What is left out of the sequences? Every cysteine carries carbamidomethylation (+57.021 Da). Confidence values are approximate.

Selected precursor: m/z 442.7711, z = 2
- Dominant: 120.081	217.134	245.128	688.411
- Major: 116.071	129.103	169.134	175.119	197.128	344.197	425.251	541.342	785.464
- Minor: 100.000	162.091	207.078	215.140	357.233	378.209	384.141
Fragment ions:
  175.119 y1+
  541.342 y5+
  688.411 y6+
  785.464 y7+
  197.128 b2+
  344.197 b3+
  425.251 b4-H2O+
  169.134 a2+
  217.134 int(PF-CO)
  245.128 int(PF)
  120.081 Imm-F
Best hit: VPFVPGLR (99%)
Modifications: none | Elemental formula: C43H69N11O9 | Explained intensity: 79% | Bond coverage: 4 of 7 | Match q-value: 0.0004 | From protein: Outer membrane receptor, TonB dependent (H16_B2476, Q0JYB6) | Taxon: Cupriavidus necator

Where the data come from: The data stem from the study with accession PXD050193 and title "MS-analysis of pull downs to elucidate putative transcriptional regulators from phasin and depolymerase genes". The material is from Cupriavidus necator H16. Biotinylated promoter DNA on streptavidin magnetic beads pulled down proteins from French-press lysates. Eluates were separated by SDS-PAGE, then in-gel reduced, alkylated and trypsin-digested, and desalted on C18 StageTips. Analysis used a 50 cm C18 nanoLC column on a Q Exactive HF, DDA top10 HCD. Sample details: strain: Re2058/pCB113 (derived from H16); material: promoter pull-down eluate from crude protein extract; medium: mineral salts medium with canola oil and urea; treatment: promoter DNA pull-down. The digestion used trypsin. Mass spectrometer used: Q Exactive HF. Fragment m/z values are singly charged equivalents where a charge could be assigned, and as recorded otherwise.